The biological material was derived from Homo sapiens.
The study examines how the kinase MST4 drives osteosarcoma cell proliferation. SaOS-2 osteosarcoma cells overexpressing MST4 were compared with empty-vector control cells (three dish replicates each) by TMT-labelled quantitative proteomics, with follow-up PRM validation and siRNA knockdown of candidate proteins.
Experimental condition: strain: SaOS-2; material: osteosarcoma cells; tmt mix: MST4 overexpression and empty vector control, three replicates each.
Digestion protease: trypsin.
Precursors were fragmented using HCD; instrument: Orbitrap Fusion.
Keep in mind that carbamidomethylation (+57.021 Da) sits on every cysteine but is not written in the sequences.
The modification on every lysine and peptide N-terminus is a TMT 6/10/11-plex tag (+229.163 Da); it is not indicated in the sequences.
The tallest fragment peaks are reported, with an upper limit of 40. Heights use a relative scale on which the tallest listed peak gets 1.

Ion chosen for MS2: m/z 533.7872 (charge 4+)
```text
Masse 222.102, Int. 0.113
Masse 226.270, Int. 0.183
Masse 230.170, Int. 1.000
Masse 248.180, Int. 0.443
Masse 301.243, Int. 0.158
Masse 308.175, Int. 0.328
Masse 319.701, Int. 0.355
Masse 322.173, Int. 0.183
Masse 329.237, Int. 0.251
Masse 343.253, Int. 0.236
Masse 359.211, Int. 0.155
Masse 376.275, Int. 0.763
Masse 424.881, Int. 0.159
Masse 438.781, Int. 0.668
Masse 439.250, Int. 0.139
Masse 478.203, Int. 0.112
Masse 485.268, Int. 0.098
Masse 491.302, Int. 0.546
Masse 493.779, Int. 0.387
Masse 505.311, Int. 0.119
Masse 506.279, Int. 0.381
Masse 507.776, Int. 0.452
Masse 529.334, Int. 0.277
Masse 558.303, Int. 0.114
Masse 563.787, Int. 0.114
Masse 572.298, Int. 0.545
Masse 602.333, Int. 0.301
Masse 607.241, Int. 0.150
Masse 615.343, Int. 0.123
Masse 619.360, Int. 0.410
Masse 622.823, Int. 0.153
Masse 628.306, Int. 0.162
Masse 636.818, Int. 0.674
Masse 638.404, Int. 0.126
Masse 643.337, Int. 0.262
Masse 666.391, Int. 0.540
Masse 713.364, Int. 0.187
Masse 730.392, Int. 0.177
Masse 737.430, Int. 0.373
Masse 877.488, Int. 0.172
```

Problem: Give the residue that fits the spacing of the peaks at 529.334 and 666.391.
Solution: The gap is 137.057, which matches histidine (H), residue mass 137.059.

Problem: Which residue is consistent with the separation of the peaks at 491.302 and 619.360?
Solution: The separation is 128.058, consistent with glutamine (Q) at residue mass 128.059.

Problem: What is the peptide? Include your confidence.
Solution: LWHPNHEELQQDK
Confidence: 99%

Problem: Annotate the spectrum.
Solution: cleaved tag 230.170, y1 376.275, b8(2+) 636.818, y2 491.302, b7(2+) 572.298, b3 666.391, b6(2+) 507.776, y3 619.360, y3-NH3 602.333, b2 529.334, b1 343.253, y4-NH3 730.392, b5 877.488, b8-NH3(2+) 628.306, b8(3+) 424.881, b5(2+) 439.250, b7-NH3(2+) 563.787, internal-PNHE 478.203

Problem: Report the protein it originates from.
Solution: Transcriptional adapter 1 (TADA1, Q96BN2), residues 308 to 320.

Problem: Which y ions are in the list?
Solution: y1, y2 and y3.